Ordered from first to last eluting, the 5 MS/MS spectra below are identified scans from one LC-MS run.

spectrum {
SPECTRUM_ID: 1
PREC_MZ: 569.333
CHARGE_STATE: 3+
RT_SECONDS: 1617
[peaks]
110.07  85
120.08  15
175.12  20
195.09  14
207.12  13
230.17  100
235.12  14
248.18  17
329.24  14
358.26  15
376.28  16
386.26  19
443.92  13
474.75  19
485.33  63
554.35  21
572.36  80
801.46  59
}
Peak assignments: y1 +R 175.12; y7 801.46; b2 +[TMT6plex]-GV 386.26; b3 +V 485.33; b4 +S 572.36; b4-H2O 554.35; a2 358.26; int(HG) 195.09; int(PH-CO) 207.12; int(PH) 235.12; immonium H 110.07; intact tag 230.17
Interpretation: [TMT6plex]-GVVSVPHGIQNTLR
Conf.: 0.90
Mods: a TMT 6/10/11-plex tag on the N-terminus
Monoisotopic mass: 1704.9838 Da
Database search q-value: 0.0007

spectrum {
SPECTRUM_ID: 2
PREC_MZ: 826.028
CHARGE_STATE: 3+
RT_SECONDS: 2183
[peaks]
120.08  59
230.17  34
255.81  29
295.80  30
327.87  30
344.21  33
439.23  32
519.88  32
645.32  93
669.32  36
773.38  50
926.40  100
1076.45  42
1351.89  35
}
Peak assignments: y3 +TYR 439.23; y5 +TE 669.32; y7 +PC[Carbamidomethyl] 926.40; b1 +[TMT6plex]-N 344.21; b3 +WD 645.32; b5 +AG 773.38; immonium F 120.08; intact tag 230.17
Interpretation: [TMT6plex]-NWDAGFGGGGSSNNPC[Carbamidomethyl]TETYR
Conf.: 0.90
Mods: a TMT 6/10/11-plex tag on the N-terminus and carbamidomethylation on C16
Monoisotopic mass: 2475.0712 Da
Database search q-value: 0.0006

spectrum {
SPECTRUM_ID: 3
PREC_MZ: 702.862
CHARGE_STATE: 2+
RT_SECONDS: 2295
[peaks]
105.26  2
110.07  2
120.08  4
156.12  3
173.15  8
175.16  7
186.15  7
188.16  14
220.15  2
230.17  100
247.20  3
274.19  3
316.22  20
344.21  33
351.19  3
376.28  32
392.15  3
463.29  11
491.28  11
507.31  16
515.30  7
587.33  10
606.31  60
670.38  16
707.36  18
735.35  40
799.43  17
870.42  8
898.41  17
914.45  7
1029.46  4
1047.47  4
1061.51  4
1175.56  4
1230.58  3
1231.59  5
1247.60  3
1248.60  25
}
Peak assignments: y1 +K[TMT6plex] 376.28; y2 +M 507.31; y3 +Y 670.38; y4 +E 799.43; y5 +D 914.45; y6 +F 1061.51; b1 +[TMT6plex]-N 344.21; b2 +F 491.28; b3 +D 606.31; b4 +E 735.35; b5 +Y 898.41; b6 +M 1029.46; a1 316.22; a2 463.29; a4 707.36; a5 870.42; int(FDE) 392.15; immonium F 120.08; intact tag 230.17
Interpretation: [TMT6plex]-NFDEYMK[TMT6plex]
Conf.: 0.99
Mods: a TMT 6/10/11-plex tag on the N-terminus and a TMT 6/10/11-plex tag on K7
Monoisotopic mass: 1403.7161 Da
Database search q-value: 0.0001

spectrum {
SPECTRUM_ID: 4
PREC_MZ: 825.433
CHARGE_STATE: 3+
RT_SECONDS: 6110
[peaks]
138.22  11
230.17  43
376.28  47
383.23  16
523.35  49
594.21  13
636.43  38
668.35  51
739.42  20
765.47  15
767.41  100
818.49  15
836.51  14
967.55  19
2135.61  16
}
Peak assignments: y1 +K[TMT6plex] 376.28; y2 +F 523.35; y3 +L 636.43; y4 +E 765.47; y5 +A 836.51; y6 +M 967.55; b4 668.35; b5 +V 767.41; y5-H2O 818.49; a5 739.42; intact tag 230.17
Interpretation: [TMT6plex]-TSYSVPSNQNSIMAELFK[TMT6plex]
Conf.: 0.90
Mods: a TMT 6/10/11-plex tag on the N-terminus and a TMT 6/10/11-plex tag on K18
Monoisotopic mass: 2473.2929 Da
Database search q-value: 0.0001

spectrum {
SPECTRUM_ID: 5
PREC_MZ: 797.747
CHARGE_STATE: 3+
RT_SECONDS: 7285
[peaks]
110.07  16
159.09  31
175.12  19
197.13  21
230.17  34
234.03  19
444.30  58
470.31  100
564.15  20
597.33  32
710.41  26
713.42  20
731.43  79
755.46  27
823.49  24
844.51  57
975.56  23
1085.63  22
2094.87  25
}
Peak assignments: y1 +R 175.12; y4 +PVV 470.31; y6 +WV 755.46; b2 +[TMT6plex]-TL 444.30; b4 +WT 731.43; b5 +I 844.51; b6 +M 975.56; b4-H2O 713.42; int(VP) 197.13; immonium W 159.09; intact tag 230.17
Interpretation: [TMT6plex]-TLWTIMEGTDQMWVPVVR
Conf.: 0.90
Mods: a TMT 6/10/11-plex tag on the N-terminus
Monoisotopic mass: 2390.2329 Da
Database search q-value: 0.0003

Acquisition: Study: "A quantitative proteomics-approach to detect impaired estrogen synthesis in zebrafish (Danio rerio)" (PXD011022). Organism(s): Danio rerio. Conditions of this sample: material: liver; time: 21 days exposure. Peptides were produced with trypsin as the protease. Which instrument? Q Exactive.